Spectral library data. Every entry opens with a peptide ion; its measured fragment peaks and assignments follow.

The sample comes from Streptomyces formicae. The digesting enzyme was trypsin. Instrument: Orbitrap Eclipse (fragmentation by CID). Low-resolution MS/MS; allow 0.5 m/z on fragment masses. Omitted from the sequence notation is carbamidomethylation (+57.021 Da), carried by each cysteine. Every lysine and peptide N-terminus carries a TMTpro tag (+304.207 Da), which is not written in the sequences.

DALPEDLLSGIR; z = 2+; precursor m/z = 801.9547
```text
420.28 38 [b1]
451.34 18
491.28 24 [b2]
576.39 10 [a3]
604.40 67 [b3]
658.46 92 [y6]
659.41 10 [y6 iso1]
684.91 11
685.89 15
719.52 8
742.43 8
744.89 7
745.41 12
748.40 44
749.29 100
750.01 7
752.53 13
753.33 7
757.47 13
758.89 9
759.69 7
760.88 8
766.52 24
767.13 56
769.35 10
773.50 18 [y7]
775.60 21
780.94 9
783.99 10
784.42 15
790.43 7
792.97 27 [precursor-H2O++]
830.54 10 [b5]
879.49 9
892.58 10
933.42 8
945.56 73 [b6]
993.59 8
999.59 87 [y9]
1000.63 15 [y9 iso1]
1058.56 12 [b7]
1088.59 10
1112.67 17 [y10]
1122.18 14
1122.63 9
1123.10 8
1123.64 18
1124.13 17
1124.71 20
1125.23 8
1142.66 10
1171.71 13 [b8]
1183.65 72 [y11]
1184.68 15 [y11 iso1]
1373.77 14
1428.80 13 [b11]
1441.77 8
1442.81 49
1443.82 19
1444.86 17
1445.83 57
1446.81 40
1447.83 47
1448.79 34
```
Probability: 0.99

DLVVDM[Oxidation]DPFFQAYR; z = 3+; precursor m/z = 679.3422
```text
338.16 31 [y2]
339.12 8
362.12 10
378.06 28
409.24 35 [y3]
410.18 10 [y3 iso1]
451.30 15
464.70 38 [y7++]
465.24 41
477.19 29
497.19 11
522.77 24
533.37 11 [b2]
537.28 45 [y4]
538.33 23
554.84 15 [b7++]
555.23 16
564.40 8
595.84 14 [y9++]
596.26 9
598.28 10
598.77 13
603.30 31 [b8++]
603.75 21
604.18 13
604.56 9
624.57 12
627.19 8
632.46 100 [b3]
633.39 37 [b3 iso1]
641.43 9
641.84 9
652.68 9
653.30 28 [y10++]
653.82 42
654.35 10
657.95 8
658.54 22
663.35 8
667.77 10
670.32 10
684.35 13 [y5]
685.30 10
702.84 11 [y11++]
703.27 22
731.53 78 [b4]
732.46 34 [b4 iso1]
750.56 23 [b10++]
750.96 23
846.47 24 [b5]
847.42 8 [b5 iso1]
849.93 37 [b12++]
850.43 79
850.95 25
928.57 69 [y7]
929.48 58
931.46 10
931.95 17 [b13++]
932.41 13
993.50 12 [b6]
1043.57 20 [y8]
1044.52 21
1108.57 42 [b7]
1109.52 27 [b7 iso1]
```
Probability: 0.99

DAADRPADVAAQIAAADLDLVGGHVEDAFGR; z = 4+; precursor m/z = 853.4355
```text
450.24 30 [y4]
522.69 17
533.87 14
553.86 13
557.28 19
557.59 24
558.79 39 [b8++]
559.37 16
572.25 19 [y11++]
581.42 21
628.86 22 [y12++]
643.85 22 [b10++]
679.34 16
694.34 26 [y6]
695.41 12 [y6 iso1]
732.42 18
742.90 24 [y14++]
743.40 79
743.91 52
793.04 14
793.53 18 [y7]
796.88 17
799.92 53 [b13++]
800.45 29
818.52 17
835.44 53 [b14++]
836.06 64 [y16++]
839.47 17
840.61 25
870.92 21 [b15++]
871.40 20
906.61 50
907.04 19
912.29 20
930.39 14 [y8]
949.79 16
963.93 44
964.47 56 [b17++]
965.01 34
987.43 30 [y9]
987.82 31
988.13 39 [b27+++]
988.48 44
998.17 19
1020.58 13 [b18++]
1044.48 100 [y10]
1045.52 63 [y10 iso1]
1060.89 17
1078.07 70 [b19++]
1078.55 82
1079.05 45
1079.94 14
1085.51 17
1086.43 22
1086.90 15
1095.63 16
1134.56 21
1135.08 21 [b20++]
1135.63 20
1143.61 48 [y11]
1144.58 22 [y11 iso1]
1148.52 16
1184.11 14 [b21++]
1184.54 23
```
Probability: 0.99

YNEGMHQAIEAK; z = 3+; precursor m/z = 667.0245
```text
429.12 13
451.34 32 [y1]
452.34 8 [y1 iso1]
505.23 5
514.65 9
518.83 15 [b6++]
519.34 13
522.40 36 [y2]
523.35 11 [y2 iso1]
527.29 7
527.84 11
550.83 10 [y7++]
551.39 6
568.83 5
582.82 37 [b7++]
583.31 53
583.88 13
609.69 5
614.84 4
618.29 54 [b8++]
618.81 100
619.44 21
631.46 4
632.05 6
632.57 9
633.31 6
635.40 4
644.89 4 [y9++]
645.34 7
649.41 18
650.45 6
651.48 54 [y3]
652.38 27 [y3 iso1]
655.60 10
658.39 10
661.24 5
674.83 8 [b9++]
675.48 15
711.36 10 [b3]
739.34 23 [b10++]
739.88 41
740.46 18
764.45 35 [y4]
765.47 13 [y4 iso1]
774.87 10 [b11++]
775.50 29
818.42 8
819.01 5
835.57 28 [y5]
836.58 16 [y5 iso1]
899.43 15 [b5]
900.51 12
919.94 4
920.42 8
920.94 11
921.47 9
921.98 13
922.49 17
922.97 14
923.40 8
923.93 4
963.64 7 [y6]
1036.48 7 [b6]
1037.51 7
```
Probability: 0.99

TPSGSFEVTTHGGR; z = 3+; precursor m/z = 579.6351
```text
277.14 16
289.18 29 [y3]
314.70 9 [y6++]
315.18 11
358.63 13
364.16 22
364.66 11
367.74 9
406.29 45 [b1]
407.30 9 [b1 iso1]
426.25 50 [y4]
427.26 21
428.77 13 [y8++]
432.26 30
432.69 20
441.21 10
441.75 9
496.80 12 [b7-H2O++]
502.26 17 [y9++]
502.74 16
505.74 25 [b7++]
506.30 19
515.31 9
527.31 61 [y5]
528.28 18 [y5 iso1]
545.24 82
557.89 9
559.41 15
561.89 14
564.06 9
565.14 9
567.97 75
573.85 22
590.48 9 [b3]
605.26 12
605.84 11 [b9++]
606.41 20
628.35 100 [y6]
629.34 58
647.37 33 [b4]
647.82 18
648.38 10
666.79 11
716.29 52
717.53 12
725.32 13
727.47 50 [y7]
728.43 35
734.43 69 [b5]
735.40 34 [b5 iso1]
753.81 12
782.32 10
790.82 10
791.45 17
792.02 12
856.43 33 [y8]
857.46 27
881.48 17 [b6]
882.54 12
1003.58 16 [y9]
1004.50 11 [y9 iso1]
1010.54 35 [b7]
1011.50 29
1110.59 10
```
Probability: 0.99

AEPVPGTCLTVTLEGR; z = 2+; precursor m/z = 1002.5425
```text
348.25 5 [a1]
376.28 12 [b1]
505.29 41 [b2]
506.29 12 [b2 iso1]
576.21 6
602.44 10 [b3]
673.49 15 [a4]
674.37 6 [y6]
701.42 39 [b4]
702.11 5 [y13++]
702.54 22
774.95 5
929.66 6
937.56 7
938.48 6
938.95 7
957.48 5
958.83 8
960.66 7
963.62 7
967.68 17
968.21 16
973.44 11
973.76 5
976.28 9
976.81 10
981.04 10
981.57 7
985.12 6
987.86 7
1091.06 8
1091.56 11
1149.10 5
1207.79 6
1213.02 8
1269.67 9
1286.32 5
1286.69 5 [y12-NH3]
1303.68 38 [y12]
1304.72 100
1305.36 5
1305.70 12
1369.70 5
1416.72 6
1430.80 5
1482.78 5 [y14-NH3]
1499.81 23 [y14]
1500.88 80
1501.35 6
1501.71 12
1611.80 6 [y15-NH3]
1628.82 5 [y15]
1629.86 18
1773.89 5
1774.22 6
1775.86 5
1829.92 5 [b15]
1844.04 6
1844.93 15
1846.83 9
1847.99 38
1849.01 19
1850.15 6
1850.95 14
```
Probability: 0.99